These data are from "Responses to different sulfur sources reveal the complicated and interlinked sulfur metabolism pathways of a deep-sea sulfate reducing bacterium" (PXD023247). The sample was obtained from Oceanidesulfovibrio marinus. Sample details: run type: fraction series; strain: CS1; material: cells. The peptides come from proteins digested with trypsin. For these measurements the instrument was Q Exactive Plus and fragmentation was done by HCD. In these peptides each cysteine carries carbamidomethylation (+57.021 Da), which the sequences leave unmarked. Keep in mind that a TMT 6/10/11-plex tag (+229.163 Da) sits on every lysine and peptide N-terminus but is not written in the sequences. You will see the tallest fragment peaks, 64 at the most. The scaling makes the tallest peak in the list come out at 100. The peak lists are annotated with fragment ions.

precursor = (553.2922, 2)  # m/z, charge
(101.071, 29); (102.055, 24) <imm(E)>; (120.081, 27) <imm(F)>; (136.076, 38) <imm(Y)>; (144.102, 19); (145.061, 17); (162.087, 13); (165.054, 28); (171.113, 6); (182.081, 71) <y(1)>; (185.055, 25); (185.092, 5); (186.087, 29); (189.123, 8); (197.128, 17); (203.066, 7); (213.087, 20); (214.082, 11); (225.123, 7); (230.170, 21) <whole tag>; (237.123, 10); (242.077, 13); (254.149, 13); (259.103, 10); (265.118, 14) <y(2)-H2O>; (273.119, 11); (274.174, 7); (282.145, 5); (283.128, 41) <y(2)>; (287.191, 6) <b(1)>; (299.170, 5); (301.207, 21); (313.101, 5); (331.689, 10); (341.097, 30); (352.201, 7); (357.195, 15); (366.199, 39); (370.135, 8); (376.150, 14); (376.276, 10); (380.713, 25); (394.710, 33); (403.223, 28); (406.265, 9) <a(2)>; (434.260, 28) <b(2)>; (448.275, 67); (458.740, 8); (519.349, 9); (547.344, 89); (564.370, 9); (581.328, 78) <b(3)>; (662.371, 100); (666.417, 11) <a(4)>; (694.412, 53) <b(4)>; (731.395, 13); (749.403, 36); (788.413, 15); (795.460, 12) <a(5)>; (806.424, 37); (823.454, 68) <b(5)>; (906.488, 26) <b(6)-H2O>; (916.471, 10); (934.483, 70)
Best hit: GFFLETY
Conf.: almost certain, 99%
Modifications: only the fixed ones
Theoretical neutral mass: 1104.5695 Da
Mass error: +0.4 ppm
Matched intensity: 34%
Precursor neutral mass: 1104.570 Da
Cleavage: one end was not made by the enzyme
Order not shown by the fragments: none